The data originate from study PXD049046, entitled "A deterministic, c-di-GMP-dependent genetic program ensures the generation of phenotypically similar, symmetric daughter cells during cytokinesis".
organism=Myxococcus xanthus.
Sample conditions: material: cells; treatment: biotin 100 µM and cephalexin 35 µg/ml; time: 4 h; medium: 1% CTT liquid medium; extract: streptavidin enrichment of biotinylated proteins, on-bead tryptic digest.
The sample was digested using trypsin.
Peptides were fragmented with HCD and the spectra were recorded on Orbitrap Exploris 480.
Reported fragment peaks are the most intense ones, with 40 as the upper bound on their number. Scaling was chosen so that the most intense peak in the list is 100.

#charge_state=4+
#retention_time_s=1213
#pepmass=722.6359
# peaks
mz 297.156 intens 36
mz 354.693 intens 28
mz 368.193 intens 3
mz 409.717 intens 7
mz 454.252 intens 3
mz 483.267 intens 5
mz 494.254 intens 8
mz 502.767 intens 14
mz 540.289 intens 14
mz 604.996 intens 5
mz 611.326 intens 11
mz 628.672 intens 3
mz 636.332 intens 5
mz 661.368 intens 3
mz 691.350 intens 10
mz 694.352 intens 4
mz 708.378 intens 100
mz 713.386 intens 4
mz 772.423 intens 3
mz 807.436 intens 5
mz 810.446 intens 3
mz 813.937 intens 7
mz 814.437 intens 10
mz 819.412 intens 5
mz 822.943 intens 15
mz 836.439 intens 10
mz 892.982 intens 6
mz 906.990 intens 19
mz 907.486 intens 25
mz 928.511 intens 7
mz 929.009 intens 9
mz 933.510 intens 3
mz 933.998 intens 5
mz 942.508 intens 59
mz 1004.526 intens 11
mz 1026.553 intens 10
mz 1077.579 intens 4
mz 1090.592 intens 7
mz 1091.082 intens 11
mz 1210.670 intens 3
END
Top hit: VHKDDVLGQLNRPATPAAPAQPAGPRPN, probability 90%
Elemental formula: C125H203N41O38; Calculated mass: 2886.5213 Da; Explained intensity: 87%; Backbone bonds with an ion: 11 of 27; From protein: Dihydrolipoyllysine-residue succinyltransferase component of 2-oxoglutarate dehydrogenase complex (sucB, Q1CZK2); Residues: 138-165; Protein's organism: Myxococcus xanthus; Observed mass: 2886.514 Da
Explained peaks: internal PAQ (297.156) | y7++ (354.693) | internal APAQ (368.193) | y4 (483.267) | y10-NH3++ (494.254) | y10++ (502.767) | y5 (540.289) | b17+++ (604.996) | y6 (611.326) | b18+++ (628.672) | y7-NH3 (691.350) | b6 (694.352) | y7 (708.378) | b14++ (772.423) | b7 (807.436) | b15-H2O++ (813.937) | b15-NH3++ (814.437) | y8-NH3 (819.412) | b15++ (822.943) | y8 (836.439) | b17++ (906.990) | b17++ 13C (907.486) | b18-H2O++ (933.510) | b18-NH3++ (933.998) | b18++ (942.508) | y10 (1004.526) | b20++ (1026.553) | b21++ (1090.592)